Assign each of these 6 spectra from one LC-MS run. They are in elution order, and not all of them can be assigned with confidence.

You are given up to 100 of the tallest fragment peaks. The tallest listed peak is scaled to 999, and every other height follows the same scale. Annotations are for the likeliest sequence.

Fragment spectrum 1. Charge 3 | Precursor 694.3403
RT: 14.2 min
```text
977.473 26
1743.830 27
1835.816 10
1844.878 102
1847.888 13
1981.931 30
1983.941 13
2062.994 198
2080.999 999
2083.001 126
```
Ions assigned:
977.47	y9
1743.83	y16
1844.88	y17
1981.93	y18
1835.82	b17
2081.00	prec
Possible sequences: {"VHTLSTNDHVTVEADSEVK": 0.90}
Elemental formula: C87H141N25O34; Error: -3.9 ppm; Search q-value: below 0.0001

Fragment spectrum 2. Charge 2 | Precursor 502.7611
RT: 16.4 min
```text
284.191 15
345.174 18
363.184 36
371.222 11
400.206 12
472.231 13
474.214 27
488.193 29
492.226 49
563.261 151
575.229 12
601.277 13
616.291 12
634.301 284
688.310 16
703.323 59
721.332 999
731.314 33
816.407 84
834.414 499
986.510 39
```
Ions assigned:
363.18	y3
492.23	y4
563.26	y5
634.30	y6
721.33	y7
834.41	y8
284.19	b3
371.22	b4
345.17	y3-H2O
474.21	y4-H2O
616.29	y6-H2O
703.32	y7-H2O
816.41	y8-H2O
Possible sequences: {"GLLSAAEESK": 0.99}
Elemental formula: C42H73N11O17; Error: -10.9 ppm; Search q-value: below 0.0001

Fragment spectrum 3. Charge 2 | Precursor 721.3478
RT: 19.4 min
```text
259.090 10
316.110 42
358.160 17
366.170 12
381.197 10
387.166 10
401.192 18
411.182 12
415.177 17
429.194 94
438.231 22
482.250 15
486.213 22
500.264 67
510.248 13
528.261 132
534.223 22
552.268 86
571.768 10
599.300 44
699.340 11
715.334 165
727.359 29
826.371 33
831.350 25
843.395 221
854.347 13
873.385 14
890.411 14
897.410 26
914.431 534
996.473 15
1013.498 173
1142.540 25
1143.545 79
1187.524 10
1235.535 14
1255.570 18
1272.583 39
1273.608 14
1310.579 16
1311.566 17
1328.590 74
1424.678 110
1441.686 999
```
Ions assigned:
914.43	y7
1013.50	y8
1142.54	y9
571.77	y9(2+)
1328.59	y11
429.19	b4
528.26	b5
996.47	y8-NH3
1310.58	y11-H2O
1311.57	y11-NH3
411.18	b4-H2O
510.25	b5-H2O
500.26	a5
316.11	int(ADE)
415.18	int(ADEV)
Possible sequences: {"LADEVWNMQHAK": 0.90}
Elemental formula: C63H96N18O19S; Error: -0.6 ppm; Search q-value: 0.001

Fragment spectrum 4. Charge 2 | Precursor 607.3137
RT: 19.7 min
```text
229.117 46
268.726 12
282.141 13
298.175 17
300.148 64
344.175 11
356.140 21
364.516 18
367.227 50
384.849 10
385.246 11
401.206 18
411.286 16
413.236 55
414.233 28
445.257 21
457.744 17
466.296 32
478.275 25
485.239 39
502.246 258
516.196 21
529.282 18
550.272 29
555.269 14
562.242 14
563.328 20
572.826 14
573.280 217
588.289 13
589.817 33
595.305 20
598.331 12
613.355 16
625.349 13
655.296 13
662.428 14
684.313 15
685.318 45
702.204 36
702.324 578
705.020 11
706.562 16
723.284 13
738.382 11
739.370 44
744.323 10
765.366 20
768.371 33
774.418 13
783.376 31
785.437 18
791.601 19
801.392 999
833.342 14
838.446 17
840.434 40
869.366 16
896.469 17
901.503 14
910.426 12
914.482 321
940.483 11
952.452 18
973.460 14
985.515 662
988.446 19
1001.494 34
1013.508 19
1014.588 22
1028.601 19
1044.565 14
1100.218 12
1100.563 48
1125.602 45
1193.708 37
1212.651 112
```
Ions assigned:
702.32	y6
801.39	y7
401.21	y7(2+)
914.48	y8
457.74	y8(2+)
985.52	y9
229.12	b2
300.15	b3
413.24	b4
684.31	y6-H2O
783.38	y7-H2O
896.47	y8-H2O
282.14	b3-H2O
Possible sequences: {"EVALVVDPDEK": 0.55}

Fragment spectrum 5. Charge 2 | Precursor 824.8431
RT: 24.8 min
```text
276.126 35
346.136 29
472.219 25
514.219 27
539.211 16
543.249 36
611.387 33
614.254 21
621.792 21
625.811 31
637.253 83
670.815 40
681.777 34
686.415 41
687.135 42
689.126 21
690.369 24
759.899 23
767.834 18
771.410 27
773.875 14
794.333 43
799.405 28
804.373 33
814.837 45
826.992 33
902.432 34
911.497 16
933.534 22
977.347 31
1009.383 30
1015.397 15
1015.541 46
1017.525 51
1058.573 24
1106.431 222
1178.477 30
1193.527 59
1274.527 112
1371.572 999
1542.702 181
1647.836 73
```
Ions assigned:
1009.38	y7
1106.43	y8
1274.53	y10
1371.57	y11
767.83	y12(2+)
472.22	b5
543.25	b6
1178.48	b11-H2O
539.21	int(PYYD)
Possible sequences: {"GGYPPAPYYDDYDR": 0.90}
Elemental formula: C76H97N17O25; Error: -7.6 ppm; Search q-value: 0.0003

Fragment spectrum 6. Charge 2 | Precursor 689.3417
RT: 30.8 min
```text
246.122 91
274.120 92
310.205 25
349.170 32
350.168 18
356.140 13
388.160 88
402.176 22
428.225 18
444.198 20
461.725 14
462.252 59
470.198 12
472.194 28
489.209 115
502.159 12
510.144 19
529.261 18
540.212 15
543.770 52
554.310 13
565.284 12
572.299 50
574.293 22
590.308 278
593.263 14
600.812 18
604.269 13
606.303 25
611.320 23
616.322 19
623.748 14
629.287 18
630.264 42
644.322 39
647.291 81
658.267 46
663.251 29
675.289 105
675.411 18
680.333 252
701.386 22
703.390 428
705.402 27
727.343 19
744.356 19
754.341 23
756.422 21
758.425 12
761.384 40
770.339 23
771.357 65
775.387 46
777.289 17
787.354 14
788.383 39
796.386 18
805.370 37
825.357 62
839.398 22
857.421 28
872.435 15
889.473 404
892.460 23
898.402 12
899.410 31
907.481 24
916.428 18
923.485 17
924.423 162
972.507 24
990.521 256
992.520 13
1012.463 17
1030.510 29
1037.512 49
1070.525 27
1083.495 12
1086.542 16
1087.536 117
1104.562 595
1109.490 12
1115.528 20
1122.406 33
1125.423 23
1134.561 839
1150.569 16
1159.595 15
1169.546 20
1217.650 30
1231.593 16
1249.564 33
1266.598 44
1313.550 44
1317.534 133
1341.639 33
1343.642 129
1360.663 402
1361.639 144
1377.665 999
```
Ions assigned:
349.17	y3
462.25	y4
590.31	y5
703.39	y6
889.47	y7
990.52	y8
1104.56	y9
1217.65	y10
274.12	b2
388.16	b3
489.21	b4
675.29	b5
916.43	b7
572.30	y5-H2O
972.51	y8-H2O
1086.54	y9-H2O
1087.54	y9-NH3
600.81	y10-NH3(2+)
658.27	b5-NH3
899.41	b7-NH3
246.12	a2
647.29	a5
680.33	prec-H2O(2+)
402.18	int(NTW)
428.23	int(WIQ)
Possible sequences: {"C[Carbamidomethyl]LNTWIQIDSK": 0.99}
Elemental formula: C60H96N16O19S; Error: -5.1 ppm; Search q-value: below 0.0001

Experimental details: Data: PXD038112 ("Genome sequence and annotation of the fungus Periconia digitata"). The sample was obtained from Periconia digitata. Sample conditions: strain: Y3 (CNCM I-4278); material: mycelium. Protein digestion was performed with trypsin. Note that the instrument was timsTOF Pro.